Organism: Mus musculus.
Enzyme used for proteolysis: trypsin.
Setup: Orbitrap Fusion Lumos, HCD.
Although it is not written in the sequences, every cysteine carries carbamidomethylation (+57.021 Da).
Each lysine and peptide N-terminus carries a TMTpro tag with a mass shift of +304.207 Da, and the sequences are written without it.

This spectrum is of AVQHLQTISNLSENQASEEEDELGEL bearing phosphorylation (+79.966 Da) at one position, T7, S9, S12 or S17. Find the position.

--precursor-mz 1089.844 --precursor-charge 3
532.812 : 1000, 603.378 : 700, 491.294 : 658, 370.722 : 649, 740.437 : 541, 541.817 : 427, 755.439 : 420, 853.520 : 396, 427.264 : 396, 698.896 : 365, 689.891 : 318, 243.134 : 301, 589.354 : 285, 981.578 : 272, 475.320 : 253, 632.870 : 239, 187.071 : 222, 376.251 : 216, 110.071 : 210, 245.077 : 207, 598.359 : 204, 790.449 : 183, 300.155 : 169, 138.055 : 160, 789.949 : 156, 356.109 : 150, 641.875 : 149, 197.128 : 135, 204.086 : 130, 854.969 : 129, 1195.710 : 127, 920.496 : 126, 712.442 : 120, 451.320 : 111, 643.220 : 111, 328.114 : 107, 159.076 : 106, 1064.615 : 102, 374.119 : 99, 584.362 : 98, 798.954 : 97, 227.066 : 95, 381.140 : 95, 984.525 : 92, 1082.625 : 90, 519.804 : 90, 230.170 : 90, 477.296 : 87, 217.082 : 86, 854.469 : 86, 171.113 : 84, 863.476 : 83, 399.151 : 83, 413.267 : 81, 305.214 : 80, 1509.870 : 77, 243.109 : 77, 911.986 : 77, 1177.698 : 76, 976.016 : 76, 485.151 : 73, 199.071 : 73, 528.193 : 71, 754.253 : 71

Answer: S17 (AVQHLQTISNLSENQAS[Phospho]EEEDELGEL). The fragment evidence, b12 2+ at 798.954, b14 2+ at 920.496 and b15 2+ at 984.525, agrees with S17 but not with S12. b9 2+ at 641.875, b10 2+ at 698.896 and b11 2+ at 755.439: consistent with S17, not with S9. Evidence: b7 2+ at 541.817, b10 2+ at 698.896 and b11 2+ at 755.439. Fits S17. Does not fit T7.

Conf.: 98%
Peaks accounted for: b7-H2O 2+ at 532.812; b3 at 603.378; b6 2+ at 491.294; b4 2+ at 370.722; b4 at 740.437; b7 2+ at 541.817; b11 2+ at 755.439; b5 at 853.520; b5 2+ at 427.264; b10 2+ at 698.896; b10-H2O 2+ at 689.891; y2-H2O at 243.134; b8-H2O 2+ at 589.354; b6 at 981.578; b2 at 475.320; b9-H2O 2+ at 632.870; int. GE at 187.071; b1 at 376.251; H immonium at 110.071; int. ED at 245.077; b8 2+ at 598.359; b12-NH3 2+ at 790.449; y3-H2O at 300.155; b12-H2O 2+ at 789.949; int. EED-H2O at 356.109; b9 2+ at 641.875; b13-NH3 2+ at 854.969; b8 at 1195.710; b14 2+ at 920.496; a4 at 712.442; int. GE-CO at 159.076; b7-H2O at 1064.615; int. EED at 374.119; b12 2+ at 798.954; int. ED-H2O at 227.066; b15 2+ at 984.525; b7 at 1082.625; int. SE at 217.082; b13-H2O 2+ at 854.469; int. LG at 171.113; b13 2+ at 863.476; cleaved tag at 305.214; b11 at 1509.870; int. NQ at 243.109; b14-NH3 2+ at 911.986; b8-H2O at 1177.698; b15-NH3 2+ at 976.016; int. SE-H2O at 199.071